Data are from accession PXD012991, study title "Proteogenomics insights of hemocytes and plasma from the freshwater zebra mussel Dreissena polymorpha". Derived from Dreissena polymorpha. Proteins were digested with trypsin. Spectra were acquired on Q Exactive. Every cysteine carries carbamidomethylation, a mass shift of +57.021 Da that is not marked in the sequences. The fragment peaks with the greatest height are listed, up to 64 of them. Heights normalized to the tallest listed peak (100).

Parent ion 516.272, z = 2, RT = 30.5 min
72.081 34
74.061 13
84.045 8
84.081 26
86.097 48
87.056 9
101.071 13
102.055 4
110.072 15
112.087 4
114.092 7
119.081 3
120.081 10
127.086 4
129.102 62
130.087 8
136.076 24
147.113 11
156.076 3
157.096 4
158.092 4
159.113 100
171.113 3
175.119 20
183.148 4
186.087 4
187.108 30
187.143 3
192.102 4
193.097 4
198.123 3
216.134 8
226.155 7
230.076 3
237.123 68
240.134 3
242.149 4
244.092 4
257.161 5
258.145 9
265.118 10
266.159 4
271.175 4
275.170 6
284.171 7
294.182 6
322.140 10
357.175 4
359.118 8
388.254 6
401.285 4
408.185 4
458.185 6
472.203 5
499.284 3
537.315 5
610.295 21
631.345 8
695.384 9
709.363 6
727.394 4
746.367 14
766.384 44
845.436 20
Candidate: SVVDNELQK
Estimated probability: 99%
Modifications: none | Matched intensity: 55% | Bonds covered: 6 of 8
Fragment ions:
* 72.081 = Imm-V
* 84.045 = Imm-E-H2O
* 84.081 = Imm-K-NH3
* 86.097 = Imm-L/I
* 87.056 = Imm-N
* 101.071 = Imm-Q
* 102.055 = Imm-E
* 129.102 = y1-H2O
* 130.087 = y1-NH3
* 147.113 = y1
* 159.113 = a2
* 187.108 = b2
* 257.161 = y2-H2O
* 258.145 = y2-NH3
* 275.170 = y2
* 357.175 = internal NEL
* 359.118 = internal DNE
* 388.254 = y3
* 458.185 = internal VDNE
* 472.203 = internal DNEL
* 499.284 = y4-H2O
* 631.345 = y5
* 746.367 = y6
* 845.436 = y7
Another precursor seems to contribute: TYGVGQYSR, charge 2, m/z 515.75; its peaks: y1 175.119, b2 265.118, b3 322.140, y5 610.295, y6 709.363, y7 766.384